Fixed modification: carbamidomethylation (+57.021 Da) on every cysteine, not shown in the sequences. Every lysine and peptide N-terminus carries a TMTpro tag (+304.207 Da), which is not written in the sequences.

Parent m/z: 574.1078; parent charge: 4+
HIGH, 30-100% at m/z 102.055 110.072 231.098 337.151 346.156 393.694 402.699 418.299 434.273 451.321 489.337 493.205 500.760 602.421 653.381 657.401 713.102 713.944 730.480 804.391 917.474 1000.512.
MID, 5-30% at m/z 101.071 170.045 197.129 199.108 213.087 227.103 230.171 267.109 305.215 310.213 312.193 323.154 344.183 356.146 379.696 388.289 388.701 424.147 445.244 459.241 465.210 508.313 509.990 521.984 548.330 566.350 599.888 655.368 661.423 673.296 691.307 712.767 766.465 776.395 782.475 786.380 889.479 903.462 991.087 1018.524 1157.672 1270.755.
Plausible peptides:
  IAIQHLDKISDK [99%]
Modifications: only the fixed ones
Elemental formula: C85[13C]21H180N20[15N]6O28
Precursor mass error: +1.5 ppm
Explained intensity: 43%
Source protein: T-complex protein 1 subunit epsilon (Cct5, P80316)
Position in protein: 143-154
Measured neutral mass: 2292.402 Da
Order not fixed by the main ion series: none
Fragment matches:
imm(Q)	101.071
imm(H)	110.072
whole tag	305.215
b1	418.299
b5^2+	434.273
y1	451.321
b2	489.337
b8^3+	509.990
y8^3+	521.984
b7^2+	548.330
y2	566.350
y5^2+	599.888
b3	602.421
y3	653.381
y6^2+	657.401
int(LDK)	661.423
y7^2+	713.944
b4	730.480
y4	766.465
y8^2+	782.475

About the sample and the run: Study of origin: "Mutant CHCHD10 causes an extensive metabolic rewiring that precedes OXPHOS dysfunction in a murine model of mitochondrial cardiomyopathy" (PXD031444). The sample material stems from Mus musculus. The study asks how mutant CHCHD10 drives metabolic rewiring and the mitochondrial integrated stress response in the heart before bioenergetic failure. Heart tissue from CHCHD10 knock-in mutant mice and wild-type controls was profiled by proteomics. Experimental condition: material: heart. Peptides were generated by digestion with trypsin. Peptides were fragmented with HCD and the spectra were recorded on Orbitrap Fusion Lumos.